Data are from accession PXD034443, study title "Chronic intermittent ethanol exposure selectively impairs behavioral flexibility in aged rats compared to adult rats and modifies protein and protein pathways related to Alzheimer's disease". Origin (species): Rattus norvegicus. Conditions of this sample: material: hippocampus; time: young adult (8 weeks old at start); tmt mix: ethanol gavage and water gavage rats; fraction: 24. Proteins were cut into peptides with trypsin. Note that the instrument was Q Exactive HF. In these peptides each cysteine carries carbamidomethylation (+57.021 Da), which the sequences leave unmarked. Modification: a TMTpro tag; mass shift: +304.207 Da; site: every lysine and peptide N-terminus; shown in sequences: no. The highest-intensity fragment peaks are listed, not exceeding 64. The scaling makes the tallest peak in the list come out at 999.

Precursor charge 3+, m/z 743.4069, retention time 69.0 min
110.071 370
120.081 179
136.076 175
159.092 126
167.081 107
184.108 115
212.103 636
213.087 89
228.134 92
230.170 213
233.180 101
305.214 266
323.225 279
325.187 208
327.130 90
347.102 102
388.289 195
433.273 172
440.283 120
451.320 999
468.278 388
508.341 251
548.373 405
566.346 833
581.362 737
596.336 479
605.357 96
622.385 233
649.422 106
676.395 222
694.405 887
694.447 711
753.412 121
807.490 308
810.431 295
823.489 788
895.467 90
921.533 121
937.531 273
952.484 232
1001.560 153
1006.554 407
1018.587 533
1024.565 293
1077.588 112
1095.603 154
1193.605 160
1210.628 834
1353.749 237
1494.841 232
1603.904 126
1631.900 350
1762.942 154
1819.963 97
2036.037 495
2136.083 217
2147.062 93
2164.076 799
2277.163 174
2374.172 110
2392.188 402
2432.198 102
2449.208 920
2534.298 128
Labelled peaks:
- y1 +K, 451.320
- y2 +D, 566.346
- y3 +Q, 694.405
- y4 +I, 807.490
- y5 +N, 921.533
- y6 +P, 1018.587
- b1 +Y, 468.278
- b2 +L, 581.362
- b3 +L, 694.447
- b4 +E, 823.489
- b5 +N, 937.531
- b6 +S, 1024.565
- b7 +A, 1095.603
- b8 +D, 1210.628
- y3-18, 676.395
- y6-17, 1001.560
- b6-18, 1006.554
- b7-18, 1077.588
- b8-17, 1193.605
- a1, 440.283
- internal-PN-28, 184.108
- internal-PN, 212.103
- internal-DP, 213.087
- internal-NI, 228.134
- internal-PNI, 325.187
- internal-DPN, 327.130
- Imm-Y, 136.076
- cleaved tag, 305.214
Match: YLLENSADPNIQDK [almost certain]
Formula: C86[13C]14H160N20[15N]4O32
Calculated monoisotopic mass: 2227.1982 Da
Mass error: +0.3 ppm
Cleavages seen: 13 of 13
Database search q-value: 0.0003
Taxon: Rattus norvegicus
Measured neutral mass: 2227.199 Da
Order taken from the database: none